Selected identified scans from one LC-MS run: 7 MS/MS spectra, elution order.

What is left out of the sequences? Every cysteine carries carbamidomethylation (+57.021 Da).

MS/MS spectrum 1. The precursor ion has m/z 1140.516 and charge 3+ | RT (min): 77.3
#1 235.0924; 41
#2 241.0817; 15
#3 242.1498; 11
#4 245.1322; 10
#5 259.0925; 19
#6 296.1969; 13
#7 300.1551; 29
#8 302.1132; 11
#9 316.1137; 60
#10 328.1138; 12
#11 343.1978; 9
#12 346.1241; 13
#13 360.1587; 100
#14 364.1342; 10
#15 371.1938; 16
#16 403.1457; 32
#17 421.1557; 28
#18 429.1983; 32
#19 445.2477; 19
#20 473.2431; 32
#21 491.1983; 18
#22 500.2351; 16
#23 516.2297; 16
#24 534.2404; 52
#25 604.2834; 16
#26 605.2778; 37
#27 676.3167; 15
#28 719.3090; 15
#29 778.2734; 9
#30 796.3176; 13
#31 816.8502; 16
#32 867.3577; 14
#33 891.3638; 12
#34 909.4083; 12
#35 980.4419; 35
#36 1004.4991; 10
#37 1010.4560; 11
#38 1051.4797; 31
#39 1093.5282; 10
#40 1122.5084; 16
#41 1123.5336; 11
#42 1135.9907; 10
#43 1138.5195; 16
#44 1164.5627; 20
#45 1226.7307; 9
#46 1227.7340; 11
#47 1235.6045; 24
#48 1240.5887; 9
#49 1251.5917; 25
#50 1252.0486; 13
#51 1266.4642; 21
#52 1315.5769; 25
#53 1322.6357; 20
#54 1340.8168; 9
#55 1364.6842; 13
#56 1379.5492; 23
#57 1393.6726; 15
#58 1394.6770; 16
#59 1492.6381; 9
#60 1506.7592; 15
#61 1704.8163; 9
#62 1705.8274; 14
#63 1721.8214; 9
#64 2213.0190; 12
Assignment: IDMIMDGDMDELLSALASEHQADQLAALGEES with an M+1 precursor
Reliability: 0.90
Share of listed intensity explained: 55%
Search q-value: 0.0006
Protein: Peptide chain release factor 1 (prfA, A0AAE5ZHF3)
Measured neutral mass: 3418.526 Da (M+1 peak)
Peak labels: 235.09 y2+; 242.15 int(ALG); 300.16 int(LGE); 316.11 int(GEE); 343.20 int(SALA); 346.12 y3-H2O+; 360.16 b3+; 364.13 y3+; 371.19 int(ALGE); 403.15 y4-H2O+; 421.16 y4+; 429.20 int(LGEE); 445.25 a4+; 473.24 b4+; 491.20 int(DMIM); 516.23 y5-H2O+; 534.24 y5+; 604.28 b5+; 605.28 y6+; 676.32 y7+; 719.31 b6+; 891.36 b8+; 1266.46 b11+; 1315.58 b24++; 1379.55 b12+; 1492.64 b13+

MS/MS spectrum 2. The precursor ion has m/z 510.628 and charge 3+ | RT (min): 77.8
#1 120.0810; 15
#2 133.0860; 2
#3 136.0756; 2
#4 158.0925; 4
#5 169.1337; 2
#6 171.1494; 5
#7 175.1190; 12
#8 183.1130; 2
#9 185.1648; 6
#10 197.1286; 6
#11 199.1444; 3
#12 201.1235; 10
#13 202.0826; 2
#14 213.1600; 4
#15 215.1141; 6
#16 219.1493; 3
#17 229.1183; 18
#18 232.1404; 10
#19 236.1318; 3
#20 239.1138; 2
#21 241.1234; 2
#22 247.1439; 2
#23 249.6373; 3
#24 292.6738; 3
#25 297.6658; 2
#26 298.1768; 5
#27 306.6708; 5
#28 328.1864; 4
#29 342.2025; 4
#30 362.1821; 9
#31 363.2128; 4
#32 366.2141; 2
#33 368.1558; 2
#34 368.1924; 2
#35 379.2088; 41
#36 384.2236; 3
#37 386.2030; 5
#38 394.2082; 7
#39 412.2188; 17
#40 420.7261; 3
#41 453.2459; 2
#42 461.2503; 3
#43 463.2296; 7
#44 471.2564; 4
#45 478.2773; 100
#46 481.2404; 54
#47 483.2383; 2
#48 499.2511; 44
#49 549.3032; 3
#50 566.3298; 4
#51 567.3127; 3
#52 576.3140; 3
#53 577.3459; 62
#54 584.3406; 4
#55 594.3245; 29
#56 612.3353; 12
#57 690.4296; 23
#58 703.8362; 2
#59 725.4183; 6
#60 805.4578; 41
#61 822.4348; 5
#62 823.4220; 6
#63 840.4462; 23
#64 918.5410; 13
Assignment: [+26.0157]-LGTNSLLDLVVFGR
Reliability: 0.90
Share of listed intensity explained: 90%
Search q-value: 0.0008
Protein: Succinate dehydrogenase flavoprotein subunit (sdhA, Q0K8F9)
Measured neutral mass: 1528.862 Da
Peak labels: 120.08 imm. F; 158.09 y1-NH3+; 169.13 a2+; 171.15 int(VV-CO); 175.12 y1+; 183.11 int(SL-H2O); 185.16 int(LV-CO); 197.13 b2+; 199.14 int(VV); 201.12 int(SL); 202.08 int(NS); 213.16 int(LV); 215.11 y2-NH3+; 219.15 int(VF-CO); 229.12 int(LD); 232.14 y2+; 247.14 int(VF); 298.18 b3+; 328.19 int(DLV); 342.20 int(LLD); 362.18 y3-NH3+; 379.21 y3+; 384.22 a4+; 394.21 b4-H2O+; 412.22 b4+; 461.25 y4-NH3+; 471.26 a5+; 478.28 y4+; 481.24 b5-H2O+; 499.25 b5+; 577.35 y5+; 584.34 a6+; 594.32 b6-H2O+; 612.34 b6+; 690.43 y6+; 725.42 b7+; 805.46 y7+; 822.43 b8-H2O+; 823.42 b8-NH3+; 840.45 b8+; 918.54 y8+

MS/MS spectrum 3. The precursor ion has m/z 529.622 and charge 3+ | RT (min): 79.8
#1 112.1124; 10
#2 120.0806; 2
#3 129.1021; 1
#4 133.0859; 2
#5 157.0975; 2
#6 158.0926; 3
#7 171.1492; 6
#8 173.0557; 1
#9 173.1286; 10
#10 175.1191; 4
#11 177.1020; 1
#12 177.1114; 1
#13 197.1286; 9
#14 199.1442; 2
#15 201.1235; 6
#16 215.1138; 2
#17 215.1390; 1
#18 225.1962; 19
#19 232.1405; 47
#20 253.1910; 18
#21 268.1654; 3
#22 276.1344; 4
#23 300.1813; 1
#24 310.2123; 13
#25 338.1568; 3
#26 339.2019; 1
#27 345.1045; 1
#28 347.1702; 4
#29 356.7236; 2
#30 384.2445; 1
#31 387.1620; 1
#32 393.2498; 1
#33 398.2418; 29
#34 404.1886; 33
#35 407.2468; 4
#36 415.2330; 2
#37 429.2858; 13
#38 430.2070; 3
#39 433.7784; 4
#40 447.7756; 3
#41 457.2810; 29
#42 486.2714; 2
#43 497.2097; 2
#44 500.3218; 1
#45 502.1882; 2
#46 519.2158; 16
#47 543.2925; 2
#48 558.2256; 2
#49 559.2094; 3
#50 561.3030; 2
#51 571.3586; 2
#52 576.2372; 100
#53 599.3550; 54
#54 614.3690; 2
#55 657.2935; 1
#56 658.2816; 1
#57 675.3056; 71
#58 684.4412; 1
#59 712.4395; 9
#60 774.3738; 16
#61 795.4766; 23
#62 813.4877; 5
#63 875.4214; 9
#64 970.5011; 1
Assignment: [+26.0157]-ILGFAALTVVGDGDGR
Reliability: 0.90
Share of listed intensity explained: 89%
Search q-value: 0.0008
Protein: Small ribosomal subunit protein uS5 (rpsE, Q0K636)
Measured neutral mass: 1585.844 Da
Peak labels: 112.11 a1+; 120.08 imm. F; 129.10 int(VG-CO); 157.10 int(VG); 158.09 y1-NH3+; 171.15 int(VV-CO); 173.06 int(GD); 173.13 int(TV-CO); 175.12 y1+; 197.13 int(LT-H2O); 199.14 int(VV); 201.12 int(TV); 215.11 y2-NH3+; 215.14 int(LT); 225.20 a2+; 232.14 y2+; 253.19 b2+; 276.13 int(GFA); 310.21 b3+; 338.16 y7++; 345.10 int(GDGD); 347.17 y3+; 387.16 y4-NH3+; 404.19 y4+; 429.29 a4+; 457.28 b4+; 502.19 y5-NH3+; 519.22 y5+; 558.23 y6-H2O+; 559.21 y6-NH3+; 571.36 a6+; 576.24 y6+; 599.36 b6+; 657.29 y7-H2O+; 658.28 y7-NH3+; 675.31 y7+; 684.44 a7+; 712.44 b7+; 774.37 y8+; 795.48 b8-H2O+; 813.49 b8+; 875.42 y9+; 970.50 y10-H2O+

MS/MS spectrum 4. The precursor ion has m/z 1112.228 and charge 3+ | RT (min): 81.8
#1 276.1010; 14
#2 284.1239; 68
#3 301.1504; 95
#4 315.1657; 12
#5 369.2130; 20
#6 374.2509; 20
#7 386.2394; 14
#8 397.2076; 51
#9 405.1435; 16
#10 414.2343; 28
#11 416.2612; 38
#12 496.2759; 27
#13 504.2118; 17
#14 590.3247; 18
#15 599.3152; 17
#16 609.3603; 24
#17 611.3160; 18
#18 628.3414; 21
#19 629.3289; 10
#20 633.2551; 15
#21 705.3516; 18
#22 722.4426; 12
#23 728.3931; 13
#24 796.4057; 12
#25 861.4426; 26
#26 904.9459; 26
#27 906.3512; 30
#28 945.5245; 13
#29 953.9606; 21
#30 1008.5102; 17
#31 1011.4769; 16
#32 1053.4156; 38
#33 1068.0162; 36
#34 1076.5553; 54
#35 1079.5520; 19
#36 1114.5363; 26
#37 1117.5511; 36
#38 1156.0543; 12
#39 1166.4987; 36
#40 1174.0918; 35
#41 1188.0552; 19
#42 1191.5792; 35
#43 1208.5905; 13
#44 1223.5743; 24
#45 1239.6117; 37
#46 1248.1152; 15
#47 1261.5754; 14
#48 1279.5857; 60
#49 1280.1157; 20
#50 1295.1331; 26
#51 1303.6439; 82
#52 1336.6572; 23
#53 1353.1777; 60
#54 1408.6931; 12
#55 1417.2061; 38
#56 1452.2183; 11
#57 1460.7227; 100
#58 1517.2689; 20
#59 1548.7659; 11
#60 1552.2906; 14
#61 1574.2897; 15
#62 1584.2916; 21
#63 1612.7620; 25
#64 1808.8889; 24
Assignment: SVNLSQVQMLVLDEADRMLDMGFLPDLQR with an M+1 precursor
Reliability: 0.99
Share of listed intensity explained: 58%
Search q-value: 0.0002
Protein: DEAD-box ATP-dependent RNA helicase RhpA (rhlE2, Q0K875)
Measured neutral mass: 3333.662 Da (M+1 peak)
Peak labels: 284.12 b3-NH3+; 301.15 b3+; 315.17 int(NLS); 386.24 a4+; 397.21 b4-NH3+; 414.23 b4+; 416.26 y3+; 611.32 b6-H2O+; 628.34 y5+; 629.33 b6+; 728.39 b7+; 796.41 y13++; 953.96 y16++; 1011.48 y17++; 1068.02 y18++; 1076.56 y9+; 1117.55 y19++; 1174.09 y20++; 1191.58 y10+; 1239.61 y21++; 1295.13 y22-NH3++; 1303.64 y22++; 1353.18 y23++; 1408.69 y24-NH3++; 1417.21 y24++; 1452.22 y25-NH3++; 1460.72 y25++; 1517.27 y26++; 1574.29 y27++

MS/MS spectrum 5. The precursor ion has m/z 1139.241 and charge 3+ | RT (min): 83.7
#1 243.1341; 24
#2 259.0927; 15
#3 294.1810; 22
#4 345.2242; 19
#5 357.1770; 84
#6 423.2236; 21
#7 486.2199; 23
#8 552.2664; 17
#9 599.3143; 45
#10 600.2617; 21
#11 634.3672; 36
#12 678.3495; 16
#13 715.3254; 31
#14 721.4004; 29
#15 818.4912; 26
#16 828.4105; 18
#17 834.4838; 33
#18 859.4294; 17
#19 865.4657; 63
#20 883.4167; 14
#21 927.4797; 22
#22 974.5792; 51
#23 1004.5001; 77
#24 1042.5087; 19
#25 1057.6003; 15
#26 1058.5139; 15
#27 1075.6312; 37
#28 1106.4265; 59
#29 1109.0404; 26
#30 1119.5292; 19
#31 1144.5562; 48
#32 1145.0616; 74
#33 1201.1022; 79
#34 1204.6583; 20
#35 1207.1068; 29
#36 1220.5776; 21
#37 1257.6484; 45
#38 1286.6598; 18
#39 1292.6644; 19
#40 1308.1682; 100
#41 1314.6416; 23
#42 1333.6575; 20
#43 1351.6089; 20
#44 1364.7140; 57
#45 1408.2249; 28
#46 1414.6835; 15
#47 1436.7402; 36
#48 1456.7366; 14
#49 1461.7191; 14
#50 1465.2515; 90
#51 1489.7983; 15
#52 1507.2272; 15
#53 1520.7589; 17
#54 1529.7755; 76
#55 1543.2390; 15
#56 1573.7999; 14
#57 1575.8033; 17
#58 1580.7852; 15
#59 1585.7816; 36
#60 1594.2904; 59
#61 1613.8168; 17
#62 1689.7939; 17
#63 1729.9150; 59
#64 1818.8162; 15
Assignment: NLEEGGSLTIIATALIETGSRMDDVIYEEFK with an M+1 precursor
Reliability: 0.99
Share of listed intensity explained: 56%
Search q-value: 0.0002
Protein: Transcription termination factor Rho (rho, A0AAE5ZEC5)
Measured neutral mass: 3414.701 Da (M+1 peak)
Peak labels: 243.13 int(LE); 259.09 int(EE); 294.18 y2+; 357.18 b3+; 423.22 y3+; 486.22 b4+; 552.27 y4+; 600.26 b6+; 715.33 y5+; 828.41 y6+; 883.42 b9-H2O+; 927.48 y7+; 1042.51 y8+; 1058.51 y18++; 1109.04 y19++; 1144.56 y20++; 1145.06 y20++ isotope; 1201.10 y21++; 1257.65 y22++; 1308.17 y23++; 1364.71 y24++; 1408.22 y25++; 1436.74 y26++; 1456.74 y27-NH3++; 1465.25 y27++; 1520.76 y28-H2O++; 1529.78 y28++; 1585.78 y29-NH3++; 1594.29 y29++; 1689.79 y14+; 1818.82 y15+

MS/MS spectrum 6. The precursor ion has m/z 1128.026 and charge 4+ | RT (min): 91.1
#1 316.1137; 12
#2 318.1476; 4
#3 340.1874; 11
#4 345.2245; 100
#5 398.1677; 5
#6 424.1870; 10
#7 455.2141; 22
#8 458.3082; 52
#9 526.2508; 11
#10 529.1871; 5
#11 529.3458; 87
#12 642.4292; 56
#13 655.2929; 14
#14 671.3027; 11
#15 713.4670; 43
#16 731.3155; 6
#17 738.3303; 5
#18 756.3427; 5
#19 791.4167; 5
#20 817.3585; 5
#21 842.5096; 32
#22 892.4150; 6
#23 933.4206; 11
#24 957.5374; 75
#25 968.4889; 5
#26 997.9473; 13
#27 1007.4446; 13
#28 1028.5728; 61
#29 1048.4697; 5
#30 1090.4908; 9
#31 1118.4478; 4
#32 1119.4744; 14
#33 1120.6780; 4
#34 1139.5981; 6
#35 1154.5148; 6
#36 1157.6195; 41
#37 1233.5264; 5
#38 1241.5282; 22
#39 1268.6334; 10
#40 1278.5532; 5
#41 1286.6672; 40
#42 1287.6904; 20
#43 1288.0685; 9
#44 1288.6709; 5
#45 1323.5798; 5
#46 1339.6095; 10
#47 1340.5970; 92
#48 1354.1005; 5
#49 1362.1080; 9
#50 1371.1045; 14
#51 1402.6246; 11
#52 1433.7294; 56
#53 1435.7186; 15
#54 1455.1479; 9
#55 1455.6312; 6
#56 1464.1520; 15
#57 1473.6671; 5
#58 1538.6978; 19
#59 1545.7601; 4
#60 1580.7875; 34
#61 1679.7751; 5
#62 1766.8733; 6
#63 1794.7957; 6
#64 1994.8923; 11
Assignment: WFDTN[+0.9840]YHYLVPELDAETTFDGGPAWFFEEADEALALGLR with an M+2 precursor
Reliability: 0.90
Share of listed intensity explained: 81%
Protein: 5-methyltetrahydropteroyltriglutamate--homocysteine methyltransferase (metE, Q0K0V6)
Measured neutral mass: 4508.075 Da (M+2 peak)
Peak labels: 316.11 int(DAE); 340.19 int(PEL); 345.22 y3+; 424.19 int(FFE); 455.21 int(PELD); 458.31 y4+; 526.25 int(PELDA); 529.35 y5+; 642.43 y6+; 655.29 int(PELDAE); 713.47 y7+; 842.51 y8+; 933.42 b15++; 957.54 y9+; 997.95 b16++; 1028.57 y10+; 1048.47 b17++; 1139.60 y11-H2O+; 1157.62 y11+; 1241.53 b9+; 1278.55 b22-NH3++; 1286.67 y12+; 1323.58 b10-NH3+; 1340.60 b10+; 1362.11 b24-H2O++; 1371.10 b24++; 1433.73 y13+; 1455.15 b25-H2O++; 1455.63 b25-NH3++; 1464.15 b25++; 1580.79 y14+; 1679.78 b13+; 1766.87 y15+; 1794.80 b14+; 1994.89 b16+

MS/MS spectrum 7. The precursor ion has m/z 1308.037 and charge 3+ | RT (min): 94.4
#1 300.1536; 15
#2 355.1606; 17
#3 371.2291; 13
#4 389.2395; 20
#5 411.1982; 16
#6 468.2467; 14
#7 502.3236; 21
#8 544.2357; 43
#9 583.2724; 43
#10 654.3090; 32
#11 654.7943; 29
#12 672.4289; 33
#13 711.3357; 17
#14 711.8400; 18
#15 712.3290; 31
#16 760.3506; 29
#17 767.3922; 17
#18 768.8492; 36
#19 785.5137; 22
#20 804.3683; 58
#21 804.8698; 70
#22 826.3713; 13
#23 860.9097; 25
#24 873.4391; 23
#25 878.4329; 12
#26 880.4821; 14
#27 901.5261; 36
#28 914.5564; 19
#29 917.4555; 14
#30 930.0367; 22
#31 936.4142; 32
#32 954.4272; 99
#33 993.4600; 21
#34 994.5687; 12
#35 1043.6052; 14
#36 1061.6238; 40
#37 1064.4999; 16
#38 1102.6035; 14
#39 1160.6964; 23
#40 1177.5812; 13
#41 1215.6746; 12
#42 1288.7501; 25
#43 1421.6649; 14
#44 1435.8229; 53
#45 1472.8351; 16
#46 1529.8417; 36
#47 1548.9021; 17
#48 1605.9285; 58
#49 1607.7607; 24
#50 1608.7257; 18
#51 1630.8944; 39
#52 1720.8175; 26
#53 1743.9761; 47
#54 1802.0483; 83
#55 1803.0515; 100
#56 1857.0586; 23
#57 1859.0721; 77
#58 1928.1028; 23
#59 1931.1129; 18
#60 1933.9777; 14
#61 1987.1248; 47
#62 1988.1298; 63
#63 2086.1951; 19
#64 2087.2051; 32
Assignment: QVDGGSPAGGQPQEIDALIVGAGPVGLFQVFELGLLEIK with an M+3 precursor
Reliability: 0.99
Share of listed intensity explained: 66%
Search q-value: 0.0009
Protein: Ferredoxin--NADP reductase 2 (H16_A2592, Q0K8J6)
Measured neutral mass: 3921.089 Da (M+3 peak)
Peak labels: 300.15 int(IDA); 355.16 int(PQE); 371.23 y3-H2O+; 389.24 y3+; 411.20 int(GQPQ); 468.25 int(PQEI); 502.32 y4+; 544.24 b6+; 583.27 int(PQEID); 654.31 int(PQEIDA); 672.43 y6+; 712.33 b8+; 785.51 y7+; 826.37 b10+; 901.53 y16++; 914.56 y8+; 930.04 y17++; 936.41 b11-H2O+; 954.43 b11+; 1043.61 y20++; 1061.62 y9+; 1160.70 y10+; 1288.75 y11+; 1421.66 b15+; 1435.82 y12+; 1548.90 y13+; 1605.93 y14+; 1630.89 y32-H2O++; 1720.82 b18+; 1802.05 y16+; 1803.05 y16+ isotope; 1859.07 y17+; 1987.12 y19+; 1988.13 y19+ isotope; 2086.20 y20+; 2087.21 y20+ isotope

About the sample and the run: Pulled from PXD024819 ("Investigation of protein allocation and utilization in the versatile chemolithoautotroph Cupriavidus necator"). The sample was taken from Cupriavidus necator H16. Conditions of this sample: strain: H16 (DSM 428); genome: GCA_000009285.2; material: whole cells; setting: chemostat steady state; medium: minimal medium, ammonium limitation (fructose carbon source); dilution rate: 0.20 per hour. Protein digestion was performed with trypsin. Instrument used: Q Exactive HF. Fragmentation used: HCD.